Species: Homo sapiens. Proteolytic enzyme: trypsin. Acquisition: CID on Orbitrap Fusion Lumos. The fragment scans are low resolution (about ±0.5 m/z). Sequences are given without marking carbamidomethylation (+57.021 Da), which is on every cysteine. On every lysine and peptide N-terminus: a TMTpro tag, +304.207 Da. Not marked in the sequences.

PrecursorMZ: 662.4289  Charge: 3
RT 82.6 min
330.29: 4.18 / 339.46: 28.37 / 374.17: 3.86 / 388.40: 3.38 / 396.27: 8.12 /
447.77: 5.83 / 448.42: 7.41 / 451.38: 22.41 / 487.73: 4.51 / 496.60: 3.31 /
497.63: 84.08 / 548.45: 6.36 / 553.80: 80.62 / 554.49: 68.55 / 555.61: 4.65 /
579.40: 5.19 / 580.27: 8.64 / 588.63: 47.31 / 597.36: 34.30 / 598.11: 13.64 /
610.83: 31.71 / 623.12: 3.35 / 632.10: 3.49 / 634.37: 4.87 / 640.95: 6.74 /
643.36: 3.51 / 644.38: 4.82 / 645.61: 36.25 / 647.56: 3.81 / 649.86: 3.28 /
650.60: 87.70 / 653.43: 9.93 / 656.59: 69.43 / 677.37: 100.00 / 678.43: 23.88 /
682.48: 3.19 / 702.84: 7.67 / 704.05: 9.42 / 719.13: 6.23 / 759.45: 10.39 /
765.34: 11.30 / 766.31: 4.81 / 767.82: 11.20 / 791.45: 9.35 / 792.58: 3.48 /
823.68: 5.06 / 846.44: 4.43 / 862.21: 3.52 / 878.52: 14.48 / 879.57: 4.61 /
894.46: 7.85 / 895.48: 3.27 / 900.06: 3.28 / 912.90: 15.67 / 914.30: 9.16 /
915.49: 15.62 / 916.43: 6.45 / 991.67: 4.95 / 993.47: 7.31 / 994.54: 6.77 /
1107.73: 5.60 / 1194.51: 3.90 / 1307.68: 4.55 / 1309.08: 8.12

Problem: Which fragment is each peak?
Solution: 451.38 = y1, 579.40 = y2, 765.34 = y3, 878.52 = y4, 991.67 = y5, 448.42 = b3++, 497.63 = b4++, 1107.73 = b5, 554.49 = b5++, 610.83 = b6++, 704.05 = b7++, 767.82 = b8++, 759.45 = b8-NH3++ or b8-H2O++, 656.59 = parent-H2O+++, 766.31 = y3 isotope, 879.57 = y4 isotope

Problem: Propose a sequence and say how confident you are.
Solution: KGTVLIWQK
Conf.: 99%

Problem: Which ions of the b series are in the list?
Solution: b3, b4, b5, b6, b7 and b8.

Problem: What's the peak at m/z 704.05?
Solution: The peak at m/z 704.05 comes from b7++, that is, the first 7 residues (KGTVLIW), charge 2+.

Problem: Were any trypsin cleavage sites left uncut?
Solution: Cleavage was missed after K1, for a total of 1.

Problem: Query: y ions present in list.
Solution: y1, y2, y3, y4 and y5.